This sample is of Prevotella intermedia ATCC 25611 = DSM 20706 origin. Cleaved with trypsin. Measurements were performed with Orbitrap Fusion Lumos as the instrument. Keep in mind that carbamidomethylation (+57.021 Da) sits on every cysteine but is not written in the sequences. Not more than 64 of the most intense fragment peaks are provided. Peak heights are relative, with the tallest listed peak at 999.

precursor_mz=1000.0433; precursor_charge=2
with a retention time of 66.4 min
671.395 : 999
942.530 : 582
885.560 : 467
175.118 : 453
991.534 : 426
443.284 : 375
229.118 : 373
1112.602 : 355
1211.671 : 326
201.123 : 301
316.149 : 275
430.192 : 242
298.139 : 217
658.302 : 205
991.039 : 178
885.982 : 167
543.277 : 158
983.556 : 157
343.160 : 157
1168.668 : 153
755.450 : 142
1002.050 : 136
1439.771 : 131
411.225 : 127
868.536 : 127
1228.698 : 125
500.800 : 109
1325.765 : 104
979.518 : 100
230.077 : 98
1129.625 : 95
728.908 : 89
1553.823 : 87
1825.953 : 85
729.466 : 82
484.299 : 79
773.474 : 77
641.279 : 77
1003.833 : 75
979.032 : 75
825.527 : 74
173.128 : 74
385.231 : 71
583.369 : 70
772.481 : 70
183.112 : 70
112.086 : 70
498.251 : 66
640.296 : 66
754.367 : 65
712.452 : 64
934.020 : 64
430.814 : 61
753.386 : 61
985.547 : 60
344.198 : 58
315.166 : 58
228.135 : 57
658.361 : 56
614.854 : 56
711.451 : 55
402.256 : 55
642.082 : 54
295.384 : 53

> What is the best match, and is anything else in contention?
{"DLSLNDIVEDIATVVARR": "very high"}

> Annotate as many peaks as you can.
112.086 [imm(R-NH3)]; 175.118 [y1]; 201.123 [a2]; 228.135 [int(LN)]; 229.118 [b2]; 230.077 [int(ND)]; 298.139 [b3-H2O]; 315.166 [int(SLN)]; 316.149 [b3]; 343.160 [int(LND)]; 385.231 [y3-NH3]; 402.256 [y3]; 411.225 [b4-H2O]; 430.192 [int(SLND)]; 484.299 [y4-NH3]; 500.800 [y9++]; 543.277 [b5]; 583.369 [y5-NH3]; 614.854 [y11++]; 640.296 [b6-H2O]; 641.279 [b6-NH3]; 658.302 [b6]; 671.395 [y12++]; 728.908 [y13++]; 754.367 [b7-NH3]; 755.450 [y7-NH3]; 772.481 [y7]; 868.536 [y8-NH3]; 885.560 [y8]; 885.982 [y16++]; 934.020 [y17-NH3++]; 942.530 [y17++]; 983.556 [y9-NH3]; 991.039 [p-H2O++]; 991.534 [p-NH3++]; 1112.602 [y10-NH3]; 1129.625 [y10]; 1211.671 [y11-NH3]; 1228.698 [y11]; 1439.771 [y13-NH3]; 1553.823 [y14-NH3]

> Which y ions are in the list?
y1, y3, y7, y8, y9, y10, y11, y12, y13, y16 and y17.

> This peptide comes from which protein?
Pyrophosphate--fructose 6-phosphate 1-phosphotransferase (pfp, A0A2M8TLD3), residues 276 to 293.